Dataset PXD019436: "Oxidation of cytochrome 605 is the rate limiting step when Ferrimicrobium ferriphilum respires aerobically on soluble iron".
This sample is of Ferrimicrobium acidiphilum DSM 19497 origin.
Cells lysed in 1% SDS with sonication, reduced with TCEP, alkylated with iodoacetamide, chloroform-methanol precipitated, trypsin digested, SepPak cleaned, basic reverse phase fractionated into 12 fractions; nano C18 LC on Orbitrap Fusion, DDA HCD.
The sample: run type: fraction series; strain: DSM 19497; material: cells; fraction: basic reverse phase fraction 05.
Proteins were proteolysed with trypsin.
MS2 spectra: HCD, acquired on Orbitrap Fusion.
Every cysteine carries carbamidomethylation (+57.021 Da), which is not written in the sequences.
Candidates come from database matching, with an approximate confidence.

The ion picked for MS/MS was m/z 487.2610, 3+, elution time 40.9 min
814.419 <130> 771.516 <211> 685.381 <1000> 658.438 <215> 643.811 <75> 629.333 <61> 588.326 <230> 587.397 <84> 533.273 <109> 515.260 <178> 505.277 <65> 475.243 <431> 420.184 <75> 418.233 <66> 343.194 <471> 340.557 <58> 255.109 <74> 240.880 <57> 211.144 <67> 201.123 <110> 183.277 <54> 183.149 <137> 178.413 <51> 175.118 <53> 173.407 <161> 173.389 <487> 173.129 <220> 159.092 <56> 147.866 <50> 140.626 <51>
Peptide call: FANSILEPLWNR, 0.60; alternatively FANSLLEPLWNR, 0.40
Mass alone cannot separate the I and L versions.
Measured neutral mass: 1458.761 Da
Interpreted peaks (first sequence): 159.092 W immonium; 173.129 int SI-CO; 175.118 y1; 183.149 int PL-CO; 201.123 int SI; 211.144 int PL; 343.194 y5^2+; 420.184 b4; 475.243 y3; 505.277 a5; 515.260 b5-H2O; 533.273 b5; 588.326 y4; 629.333 b6-NH3; 685.381 y5; 814.419 y6